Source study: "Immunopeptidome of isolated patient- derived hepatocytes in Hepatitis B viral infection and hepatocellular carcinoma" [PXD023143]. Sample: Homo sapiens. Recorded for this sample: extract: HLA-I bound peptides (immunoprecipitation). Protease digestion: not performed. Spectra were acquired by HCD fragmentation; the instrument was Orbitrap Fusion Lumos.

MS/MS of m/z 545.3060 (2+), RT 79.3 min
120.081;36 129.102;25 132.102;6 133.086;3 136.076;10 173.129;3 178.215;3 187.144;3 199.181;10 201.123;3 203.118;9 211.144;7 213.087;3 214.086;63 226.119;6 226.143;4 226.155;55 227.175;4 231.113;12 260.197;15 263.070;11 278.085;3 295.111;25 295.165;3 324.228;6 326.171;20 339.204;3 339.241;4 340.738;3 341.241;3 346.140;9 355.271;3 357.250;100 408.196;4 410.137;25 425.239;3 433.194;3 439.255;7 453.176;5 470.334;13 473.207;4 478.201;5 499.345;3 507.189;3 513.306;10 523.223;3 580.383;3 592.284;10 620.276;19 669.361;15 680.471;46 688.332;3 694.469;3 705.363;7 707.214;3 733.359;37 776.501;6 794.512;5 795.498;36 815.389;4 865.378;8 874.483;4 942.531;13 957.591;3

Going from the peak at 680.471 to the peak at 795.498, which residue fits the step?
Observed difference: 115.027. Matching residue: aspartate (D). Residue mass: 115.027.

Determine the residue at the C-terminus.
Leucine or isoleucine (L/I)

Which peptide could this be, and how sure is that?
FM(ox)DPLLPKL (firm, 99%)

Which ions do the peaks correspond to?
132.10 [y1], 260.20 [y2], 357.25 [y3], 470.33 [y4], 680.47 [y6], 340.74 [y6++], 795.50 [y7], 942.53 [y8], 295.11 [b2], 410.14 [b3], 507.19 [b4], 620.28 [b5], 733.36 [b6], 339.24 [y3-H2O], 231.11 [b2-CH4SO], 346.14 [b3-CH4SO], 669.36 [b6-CH4SO], 592.28 [a5], 705.36 [a6], 513.31 [prec-CH4SO++], 199.18 [internal LL-CO], 211.14 [internal PL], 213.09 [internal DP], 226.16 [internal PK], 227.18 [internal LL], 263.07 [internal M(ox)D], 324.23 [internal PLL], 326.17 [internal DPL], 439.26 [internal DPLL], 473.21 [internal M(ox)DPL], 120.08 [F immonium]

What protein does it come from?
4-hydroxyphenylpyruvate dioxygenase (HPD, P32754), residues 165 to 173.

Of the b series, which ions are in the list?
b2, b3, b4, b5 and b6.

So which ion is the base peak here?
The annotation at m/z 357.250 is y3, which stands for the last 3 residues (PKL), charge 1+.